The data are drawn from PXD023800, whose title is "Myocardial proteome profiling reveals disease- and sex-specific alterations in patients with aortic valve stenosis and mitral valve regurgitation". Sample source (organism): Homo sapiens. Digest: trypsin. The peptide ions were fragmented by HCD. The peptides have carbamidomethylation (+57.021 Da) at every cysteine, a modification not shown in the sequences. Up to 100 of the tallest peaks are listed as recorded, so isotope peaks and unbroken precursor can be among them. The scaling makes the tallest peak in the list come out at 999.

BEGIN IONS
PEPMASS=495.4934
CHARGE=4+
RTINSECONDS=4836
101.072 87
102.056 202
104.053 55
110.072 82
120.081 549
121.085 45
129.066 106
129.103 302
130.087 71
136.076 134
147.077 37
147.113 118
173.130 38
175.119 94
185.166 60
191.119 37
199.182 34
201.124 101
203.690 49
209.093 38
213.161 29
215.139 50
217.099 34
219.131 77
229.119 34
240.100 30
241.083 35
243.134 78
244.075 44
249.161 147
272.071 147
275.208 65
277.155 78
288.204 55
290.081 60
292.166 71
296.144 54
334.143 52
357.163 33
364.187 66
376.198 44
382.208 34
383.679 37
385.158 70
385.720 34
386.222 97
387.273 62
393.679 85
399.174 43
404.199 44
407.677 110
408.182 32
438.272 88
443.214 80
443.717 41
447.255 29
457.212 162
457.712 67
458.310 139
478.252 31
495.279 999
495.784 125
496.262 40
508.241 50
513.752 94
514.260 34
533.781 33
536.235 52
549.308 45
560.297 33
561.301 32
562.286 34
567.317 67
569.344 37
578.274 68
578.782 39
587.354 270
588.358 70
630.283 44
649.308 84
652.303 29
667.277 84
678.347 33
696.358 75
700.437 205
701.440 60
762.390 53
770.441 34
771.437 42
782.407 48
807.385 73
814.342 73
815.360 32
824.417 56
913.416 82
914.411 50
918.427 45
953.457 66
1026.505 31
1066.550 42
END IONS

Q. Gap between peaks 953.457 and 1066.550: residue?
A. The interval measures 113.093 and matches leucine or isoleucine (L/I), residue mass 113.084.

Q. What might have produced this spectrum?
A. FNHHMFVLEQEEYKK
Certainty: 99%
Could also be: none in contention

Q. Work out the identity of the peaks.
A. 147.113 = y1+, 275.208 = y2+, 438.272 = y3+, 567.317 = y4+, 696.358 = y5+, 824.417 = y6+, 953.457 = y7+, 1066.550 = y8+, 533.781 = y8++, 399.174 = b3+, 536.235 = b4+, 667.277 = b5+, 334.143 = b5++, 814.342 = b6+, 407.677 = b6++, 913.416 = b7+, 457.212 = b7++, 1026.505 = b8+, 513.752 = b8++, 578.274 = b9++, 129.103 = y1-H2O+, 130.087 = y1-NH3+, 549.308 = y4-H2O+, 678.347 = y5-H2O+, 807.385 = y6-NH3+, 404.199 = y6-NH3++, 508.241 = a4+, 101.072 = imm. Q, 102.056 = imm. E, 104.053 = imm. M, 110.072 = imm. H, 120.081 = imm. F, 136.076 = imm. Y, 121.085 = imm. F isotope, 408.182 = b6++ isotope, 457.712 = b7++ isotope, 914.411 = b7+ isotope